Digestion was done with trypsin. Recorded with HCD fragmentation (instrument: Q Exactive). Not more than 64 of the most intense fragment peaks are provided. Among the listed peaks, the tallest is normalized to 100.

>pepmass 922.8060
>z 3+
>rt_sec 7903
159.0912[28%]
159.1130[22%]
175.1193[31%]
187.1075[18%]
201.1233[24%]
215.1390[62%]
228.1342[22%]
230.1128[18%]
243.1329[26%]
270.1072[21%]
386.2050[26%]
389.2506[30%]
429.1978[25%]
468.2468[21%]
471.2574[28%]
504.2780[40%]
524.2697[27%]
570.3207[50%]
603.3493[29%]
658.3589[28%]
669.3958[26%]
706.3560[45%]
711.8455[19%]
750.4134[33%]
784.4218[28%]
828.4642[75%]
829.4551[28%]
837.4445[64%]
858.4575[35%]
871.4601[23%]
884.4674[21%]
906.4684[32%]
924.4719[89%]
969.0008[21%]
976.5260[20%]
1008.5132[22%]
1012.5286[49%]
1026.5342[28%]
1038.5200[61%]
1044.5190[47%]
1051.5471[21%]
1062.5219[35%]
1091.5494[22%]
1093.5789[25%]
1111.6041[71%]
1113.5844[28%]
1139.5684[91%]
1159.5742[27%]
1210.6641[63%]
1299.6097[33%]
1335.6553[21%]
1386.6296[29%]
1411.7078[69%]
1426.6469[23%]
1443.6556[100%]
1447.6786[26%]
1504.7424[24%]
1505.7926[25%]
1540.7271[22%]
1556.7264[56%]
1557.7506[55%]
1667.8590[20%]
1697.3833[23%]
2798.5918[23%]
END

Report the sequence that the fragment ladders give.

The precursor at m/z 922.8060 with charge 3+ has a neutral mass of 2765.396 Da.

The y series is read from the C-terminus and starts from water plus a proton (19.018):
y1 175.1193: +156.1015 = R
y3 389.2506: +214.1313 = a gap, perhaps L/I + T
y4 504.2780: +115.0274 = D
y5 603.3493: +99.0713 = V
y6 750.4134: +147.0641 = F
y7 837.4445: +87.0311 = S
y8 924.4719: +87.0274 = S
y9 1038.5200: +114.0481 = N
y10 1139.5684: +101.0484 = T
y11 1299.6097: +160.0413 = C(+57.02)
y12 1386.6296: +87.0199 = S
y13 1443.6556: +57.0260 = G
y14 1556.7264: +113.0708 = L/I
Final y -> MH+: 1209.68 = an unassigned stretch

b-ion series, N-terminus onward, starting at 1.007 (a proton):
b2 243.1329: +242.1256 = a gap, perhaps E + L/I, or K + N
b(n) 429.1978: +186.0649 = a gap, perhaps W, or A + D, or E + G
b(n) 884.4674: +455.2696 = an unassigned stretch
b(n) 1012.5286: +128.0612 = Q
b(n) 1111.6041: +99.0755 = V
b(n) 1210.6641: +99.0600 = V

Together the steps give <242.1256><186.0649><455.2696>QVVLGSC[Carbamidomethyl]TNSSFVD<214.1313>R, with each open stretch written as its mass. Read L as L or I.

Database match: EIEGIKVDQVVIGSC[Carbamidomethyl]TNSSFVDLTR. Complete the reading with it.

EI weighs 242.127, for the gap of 242.1256.
EG weighs 186.064, for the gap of 186.0649.
IKVD weighs 455.274, for the gap of 455.2696.
LT weighs 214.132, for the gap of 214.1313.
Its calculated mass is 2765.391 Da, and the precursor gives 2765.396.

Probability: 99%
Annotation: y1 = 175.1193, a2 = 215.1390, int. QV = 228.1342, b2 = 243.1329, y3 = 389.2506, b4 = 429.1978, int. KVDQ = 471.2574, y4 = 504.2780, b5-18 = 524.2697, y5 = 603.3493, y6 = 750.4134, y7 = 837.4445, b8 = 884.4674, y8-18 = 906.4684, y8 = 924.4719, b9 = 1012.5286, y9 = 1038.5200, b10-18 = 1093.5789, b10 = 1111.6041, y10 = 1139.5684, b11 = 1210.6641, y11 = 1299.6097, y12 = 1386.6296, y13 = 1443.6556, y14 = 1556.7264